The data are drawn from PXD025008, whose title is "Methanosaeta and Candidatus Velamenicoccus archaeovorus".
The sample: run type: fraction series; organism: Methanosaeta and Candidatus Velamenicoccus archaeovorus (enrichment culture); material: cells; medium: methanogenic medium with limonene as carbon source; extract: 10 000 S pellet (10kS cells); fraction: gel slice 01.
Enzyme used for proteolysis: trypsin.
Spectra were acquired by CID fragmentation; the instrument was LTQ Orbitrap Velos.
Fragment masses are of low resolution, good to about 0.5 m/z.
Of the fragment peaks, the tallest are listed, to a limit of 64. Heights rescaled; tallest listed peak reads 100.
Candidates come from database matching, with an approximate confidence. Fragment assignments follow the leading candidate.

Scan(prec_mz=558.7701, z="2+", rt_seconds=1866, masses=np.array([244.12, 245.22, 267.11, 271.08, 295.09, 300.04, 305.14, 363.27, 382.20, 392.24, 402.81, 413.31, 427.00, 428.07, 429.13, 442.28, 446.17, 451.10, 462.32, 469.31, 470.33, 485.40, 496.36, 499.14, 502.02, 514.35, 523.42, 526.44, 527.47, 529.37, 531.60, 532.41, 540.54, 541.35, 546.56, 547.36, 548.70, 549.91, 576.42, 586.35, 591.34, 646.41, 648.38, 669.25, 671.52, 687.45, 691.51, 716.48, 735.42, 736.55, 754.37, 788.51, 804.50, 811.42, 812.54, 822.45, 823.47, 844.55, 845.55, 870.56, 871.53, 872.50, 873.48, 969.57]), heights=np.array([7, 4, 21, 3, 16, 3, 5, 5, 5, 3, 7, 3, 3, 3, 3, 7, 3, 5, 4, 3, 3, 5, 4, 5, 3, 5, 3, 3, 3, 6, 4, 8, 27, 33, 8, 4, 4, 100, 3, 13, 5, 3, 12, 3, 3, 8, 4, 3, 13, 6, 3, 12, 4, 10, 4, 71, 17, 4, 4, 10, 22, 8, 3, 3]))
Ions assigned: 363.27: y3, 462.32: y4, 591.34: y5, 648.38: y6, 735.42: y7, 822.45: y8, 969.57: y9, 295.09: b2, 382.20: b3, 469.31: b4, 754.37: b7, 804.50: y8-H2O, 267.11: a2, 549.91: precursor-H2O++, 736.55: y7 M+1, 823.47: y8 M+1
Top candidate: FFSSGEVTSR (99%)
Mods: none
Theoretical neutral mass: 1115.5247 Da
Explained intensity: 49%
Backbone bonds with an ion: 7 of 9
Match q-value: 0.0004
Precursor neutral mass: 1115.526 Da
Residues whose order the peaks leave open: T8-R10